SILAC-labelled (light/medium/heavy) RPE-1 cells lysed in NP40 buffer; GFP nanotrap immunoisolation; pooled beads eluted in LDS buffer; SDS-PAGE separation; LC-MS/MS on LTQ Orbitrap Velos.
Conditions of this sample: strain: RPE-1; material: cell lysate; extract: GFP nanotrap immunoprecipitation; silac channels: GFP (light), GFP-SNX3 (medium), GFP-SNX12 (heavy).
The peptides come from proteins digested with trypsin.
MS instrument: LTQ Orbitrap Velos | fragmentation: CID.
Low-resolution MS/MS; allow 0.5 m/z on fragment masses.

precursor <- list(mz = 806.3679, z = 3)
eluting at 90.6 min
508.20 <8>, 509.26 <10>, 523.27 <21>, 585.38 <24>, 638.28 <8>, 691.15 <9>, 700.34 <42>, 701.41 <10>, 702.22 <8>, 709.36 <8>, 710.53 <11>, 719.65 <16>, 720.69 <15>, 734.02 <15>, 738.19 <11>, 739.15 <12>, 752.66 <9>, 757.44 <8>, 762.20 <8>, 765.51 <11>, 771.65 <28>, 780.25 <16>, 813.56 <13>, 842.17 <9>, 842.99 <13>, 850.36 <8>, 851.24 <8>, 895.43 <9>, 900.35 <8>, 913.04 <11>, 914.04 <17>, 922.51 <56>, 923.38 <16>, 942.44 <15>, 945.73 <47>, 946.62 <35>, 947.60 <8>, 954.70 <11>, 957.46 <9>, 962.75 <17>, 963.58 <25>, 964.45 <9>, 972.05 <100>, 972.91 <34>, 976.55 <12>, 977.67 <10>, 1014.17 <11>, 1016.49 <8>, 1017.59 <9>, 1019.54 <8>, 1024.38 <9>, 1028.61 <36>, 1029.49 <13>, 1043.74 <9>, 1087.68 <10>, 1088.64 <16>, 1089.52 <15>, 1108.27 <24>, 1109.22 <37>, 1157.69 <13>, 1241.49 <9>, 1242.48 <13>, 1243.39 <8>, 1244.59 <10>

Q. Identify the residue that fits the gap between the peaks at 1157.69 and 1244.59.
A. The gap is 86.90, which matches serine (S), residue mass 87.03.

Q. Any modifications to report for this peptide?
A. Yes, the peptide bears carbamidomethylation on C3, carbamidomethylation on C6 and a heavy SILAC label on R21.

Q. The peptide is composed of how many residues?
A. It contains 21 residues.

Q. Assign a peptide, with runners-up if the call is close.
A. NSC[Carbamidomethyl]IVC[Carbamidomethyl]NMGHSNTEIDVTSLR[Label:13C(6)15N(4)] (prob. 0.99)

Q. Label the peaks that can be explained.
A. 972.05 -> y_17++, 922.51 -> y_16++, 700.34 -> y_6, 1028.61 -> y_18++, 585.38 -> y_5, 942.44 -> y_8, 1157.69 -> y_10, 813.56 -> y_7, 738.19 -> b_13++, 1244.59 -> y_11, 701.41 -> y_6 isotope